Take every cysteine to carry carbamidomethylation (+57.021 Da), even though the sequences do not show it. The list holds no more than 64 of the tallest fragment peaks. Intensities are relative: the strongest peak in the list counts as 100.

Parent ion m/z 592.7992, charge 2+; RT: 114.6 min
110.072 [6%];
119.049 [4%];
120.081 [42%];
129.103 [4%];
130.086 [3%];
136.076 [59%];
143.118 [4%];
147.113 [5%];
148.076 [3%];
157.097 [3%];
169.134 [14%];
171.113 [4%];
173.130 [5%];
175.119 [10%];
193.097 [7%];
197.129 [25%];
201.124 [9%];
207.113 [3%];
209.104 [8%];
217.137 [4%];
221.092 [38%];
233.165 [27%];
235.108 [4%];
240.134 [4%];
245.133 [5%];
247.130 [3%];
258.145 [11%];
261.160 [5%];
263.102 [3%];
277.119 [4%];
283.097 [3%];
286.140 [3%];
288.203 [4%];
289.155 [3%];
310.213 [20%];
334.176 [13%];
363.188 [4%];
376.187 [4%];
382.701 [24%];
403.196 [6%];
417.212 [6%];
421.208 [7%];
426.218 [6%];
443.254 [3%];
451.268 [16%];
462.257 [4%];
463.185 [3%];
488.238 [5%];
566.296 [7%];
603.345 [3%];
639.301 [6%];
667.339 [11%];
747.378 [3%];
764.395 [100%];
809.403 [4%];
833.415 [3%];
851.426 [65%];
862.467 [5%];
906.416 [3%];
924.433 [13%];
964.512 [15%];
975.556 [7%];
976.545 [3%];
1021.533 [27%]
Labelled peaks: 136.076 = immonium Y, 143.118 = int. GL-CO, 171.113 = int. GL, 173.130 = int. LS-CO, 175.119 = y1, 193.097 = a2, 201.124 = int. LS, 221.092 = b2, 240.134 = int. GLS-H2O, 258.145 = int. GLS, 286.140 = int. SPT, 288.203 = y2, 334.176 = b3, 382.701 = y6^2+, 403.196 = b4-H2O, 417.212 = y7-H2O^2+, 421.208 = b4, 426.218 = y7^2+, 451.268 = y3, 566.296 = y4, 667.339 = y5, 764.395 = y6, 833.415 = y7-H2O, 851.426 = y7, 964.512 = y8, 1021.533 = y9
Leading candidate: YGLSPTDYIR 99%
Theoretical neutral mass: 1183.5873 Da
Matched intensity: 63%
Protein: DNA polymerase (POLD1, A0A8V0X331)
Protein positions: 220-229
Organism: Gallus gallus

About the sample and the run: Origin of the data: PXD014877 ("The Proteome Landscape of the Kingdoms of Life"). Sample conditions: organism: Gallus gallus; fraction: high-pH fraction 7. For digestion, trypsin was used. Precursors were fragmented using HCD; instrument: Q Exactive.